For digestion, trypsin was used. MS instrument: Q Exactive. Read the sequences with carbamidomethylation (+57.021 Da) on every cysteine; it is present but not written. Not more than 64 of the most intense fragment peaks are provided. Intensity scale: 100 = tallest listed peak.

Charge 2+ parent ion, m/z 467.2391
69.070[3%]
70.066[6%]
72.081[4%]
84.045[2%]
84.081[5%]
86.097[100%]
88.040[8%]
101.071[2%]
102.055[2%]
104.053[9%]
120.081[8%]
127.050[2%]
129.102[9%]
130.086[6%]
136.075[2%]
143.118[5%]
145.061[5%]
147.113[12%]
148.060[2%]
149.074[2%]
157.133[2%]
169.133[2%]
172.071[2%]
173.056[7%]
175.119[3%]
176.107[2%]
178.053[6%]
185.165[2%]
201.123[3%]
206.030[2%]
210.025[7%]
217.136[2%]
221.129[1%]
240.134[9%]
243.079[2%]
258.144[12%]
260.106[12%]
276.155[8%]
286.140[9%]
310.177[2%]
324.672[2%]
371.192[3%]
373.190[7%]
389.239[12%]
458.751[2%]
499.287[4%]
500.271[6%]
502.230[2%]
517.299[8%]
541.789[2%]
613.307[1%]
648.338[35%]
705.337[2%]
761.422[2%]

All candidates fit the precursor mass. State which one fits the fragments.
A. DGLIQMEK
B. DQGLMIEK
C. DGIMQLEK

DGIMQLEK, option C. Matched b and y ion counts: 7 for A, 3 for B and 9 for C.

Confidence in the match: 99%
Interpreted peaks:
147.11,y1
276.16,y2
389.24,y3
517.30,y4
648.34,y5
324.67,y5++
761.42,y6
173.06,b2
286.14,b3
129.10,y1-H2O
130.09,y1-NH3
499.29,y4-H2O
500.27,y4-NH3
88.04,a1
145.06,a2
258.14,a3
260.11,internal-MQ
371.19,internal-QLE
373.19,internal-IMQ
502.23,internal-MQLE
84.05,imm(E-H2O)
84.08,imm(K-NH3)
86.10,imm(L/I)
101.07,imm(Q)
102.06,imm(E)
104.05,imm(M)